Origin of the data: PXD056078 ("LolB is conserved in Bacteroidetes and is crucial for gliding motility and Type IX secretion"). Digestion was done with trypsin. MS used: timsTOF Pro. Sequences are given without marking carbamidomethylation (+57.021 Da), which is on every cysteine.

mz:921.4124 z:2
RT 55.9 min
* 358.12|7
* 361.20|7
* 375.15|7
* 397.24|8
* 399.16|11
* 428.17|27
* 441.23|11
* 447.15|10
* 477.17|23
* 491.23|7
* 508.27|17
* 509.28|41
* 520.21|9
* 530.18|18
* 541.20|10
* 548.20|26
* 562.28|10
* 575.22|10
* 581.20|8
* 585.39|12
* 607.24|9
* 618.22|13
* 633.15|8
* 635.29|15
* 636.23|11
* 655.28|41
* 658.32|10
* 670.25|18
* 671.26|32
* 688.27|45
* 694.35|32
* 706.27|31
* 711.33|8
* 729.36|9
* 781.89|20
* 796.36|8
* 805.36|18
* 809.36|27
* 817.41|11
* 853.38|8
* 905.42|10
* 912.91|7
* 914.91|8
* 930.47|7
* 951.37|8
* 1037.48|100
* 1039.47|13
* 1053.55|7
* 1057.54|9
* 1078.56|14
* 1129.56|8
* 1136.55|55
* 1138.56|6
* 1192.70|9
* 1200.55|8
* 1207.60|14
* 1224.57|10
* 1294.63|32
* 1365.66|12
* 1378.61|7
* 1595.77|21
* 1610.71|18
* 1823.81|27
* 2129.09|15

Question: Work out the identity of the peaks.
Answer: y2+ = 361.20, b4+ = 477.17, y3+ = 508.27, a5+ = 520.21, b5-H2O+ = 530.18, b5+ = 548.20, b7-H2O+ = 688.27, y4+ = 694.35, b7+ = 706.27, y13-H2O++ = 796.36, y13++ = 805.36, y5+ = 809.36, y6-NH3+ = 905.42, precursor-NH3++ = 912.91, y7+ = 1037.48, y8+ = 1136.55, y9+ = 1207.60, y10+ = 1294.63, y11+ = 1365.66

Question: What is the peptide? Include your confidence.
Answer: TMEDASAVDLDWFWR
Chance of being right: 99%

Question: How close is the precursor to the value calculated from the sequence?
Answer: The error is +0.7 ppm, given a calculated m/z of 921.4118.

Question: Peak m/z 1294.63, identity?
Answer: The signal at m/z 1294.63 is annotated y10+: the last 10 residues (SAVDLDWFWR), charge 1+.

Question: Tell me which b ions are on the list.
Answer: b4, b5 and b7.

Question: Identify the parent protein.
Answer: Peptidase M1 membrane alanine aminopeptidase domain-containing protein (SAMN05444388_101130, A0A1M5FVS1), residues 552 to 566.